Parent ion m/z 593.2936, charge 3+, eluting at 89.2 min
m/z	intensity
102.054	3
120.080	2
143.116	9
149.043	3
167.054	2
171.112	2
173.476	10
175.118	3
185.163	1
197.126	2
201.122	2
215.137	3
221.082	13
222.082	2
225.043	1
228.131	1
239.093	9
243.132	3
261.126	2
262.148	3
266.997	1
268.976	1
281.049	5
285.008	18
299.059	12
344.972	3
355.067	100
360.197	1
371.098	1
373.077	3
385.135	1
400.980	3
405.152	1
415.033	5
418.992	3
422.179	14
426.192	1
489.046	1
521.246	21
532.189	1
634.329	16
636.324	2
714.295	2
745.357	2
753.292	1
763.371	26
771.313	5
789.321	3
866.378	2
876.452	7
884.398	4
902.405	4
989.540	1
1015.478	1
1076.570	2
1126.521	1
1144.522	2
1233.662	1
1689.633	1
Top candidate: GLGTDEESLIEIVC(+57.02)SR
Certainty: 99%
Not ruled out: none close
PTMs: carbamidomethylation on C14 | Chemical formula: C73H124N20O29S | Monoisotopic mass: 1776.8564 Da | Precursor mass error: +1.5 ppm
Identified fragments:
| m/z | ion |
|---|---|
| 102.054 | imm. E |
| 143.116 | a2 |
| 171.112 | b2 |
| 175.118 | y1 |
| 228.131 | b3 |
| 261.126 | y4++ |
| 262.148 | y2 |
| 405.152 | y3-NH3 |
| 422.179 | y3 |
| 426.192 | b5-H2O |
| 521.246 | y4 |
| 634.329 | y5 |
| 745.357 | y6-H2O |
| 763.371 | y6 |
| 771.313 | b8-H2O |
| 789.321 | b8 |
| 876.452 | y7 |
| 884.398 | b9-H2O |
| 902.405 | b9 |
| 989.540 | y8 |
| 1015.478 | b10 |
| 1076.570 | y9 |
| 1126.521 | b11-H2O |
| 1144.522 | b11 |

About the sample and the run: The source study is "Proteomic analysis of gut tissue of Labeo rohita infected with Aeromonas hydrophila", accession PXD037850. Sample organism: Labeo rohita. Peptides were produced with trypsin as the protease. The instrument was Orbitrap Fusion, and the fragmentation method was HCD.